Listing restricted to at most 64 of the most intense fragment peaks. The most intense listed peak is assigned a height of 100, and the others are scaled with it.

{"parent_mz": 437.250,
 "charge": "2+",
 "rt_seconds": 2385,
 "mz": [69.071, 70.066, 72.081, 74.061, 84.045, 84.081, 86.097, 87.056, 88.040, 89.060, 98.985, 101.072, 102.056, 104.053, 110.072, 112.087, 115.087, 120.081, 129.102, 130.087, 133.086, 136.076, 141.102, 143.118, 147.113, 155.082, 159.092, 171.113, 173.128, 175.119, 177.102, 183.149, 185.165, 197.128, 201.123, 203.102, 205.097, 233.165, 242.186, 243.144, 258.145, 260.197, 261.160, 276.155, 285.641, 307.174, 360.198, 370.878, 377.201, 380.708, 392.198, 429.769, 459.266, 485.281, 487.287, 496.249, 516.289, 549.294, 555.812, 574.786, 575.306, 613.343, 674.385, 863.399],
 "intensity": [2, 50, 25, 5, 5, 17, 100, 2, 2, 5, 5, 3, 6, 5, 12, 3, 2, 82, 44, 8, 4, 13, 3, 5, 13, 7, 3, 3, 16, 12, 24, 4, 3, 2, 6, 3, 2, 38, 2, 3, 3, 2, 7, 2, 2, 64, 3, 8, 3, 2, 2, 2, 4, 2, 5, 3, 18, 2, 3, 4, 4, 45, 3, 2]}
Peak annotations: y1 (175.119); y3 (360.198); y4 (459.266); y5 (516.289); y6 (613.343); y6 2+ (307.174); y7 2+ (380.708); b2 (261.160); a2 (233.165); internal-PG (155.082); imm(P) (70.066); imm(V) (72.081); imm(L/I) (86.097); imm(N) (87.056); imm(R-NH3) (112.087); imm(F) (120.081)
Sequence: IFPGVNAR
Probability correct: 99%
Molecular formula: C40H64N12O10
Theoretical neutral mass: 872.4868 Da
From protein: Ubiquitin-like modifier-activating enzyme ATG7 (ATG7, O95352)
Protein's organism: Homo sapiens
Stretches of unproven order: N6-A7

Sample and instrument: Source organism: Homo sapiens. The sample: strain: HEK293; material: cell lysate; extract: GFP-Trap affinity pull-down. The proteins underwent trypsin digestion. Which instrument and fragmentation? Q Exactive HF-X and HCD.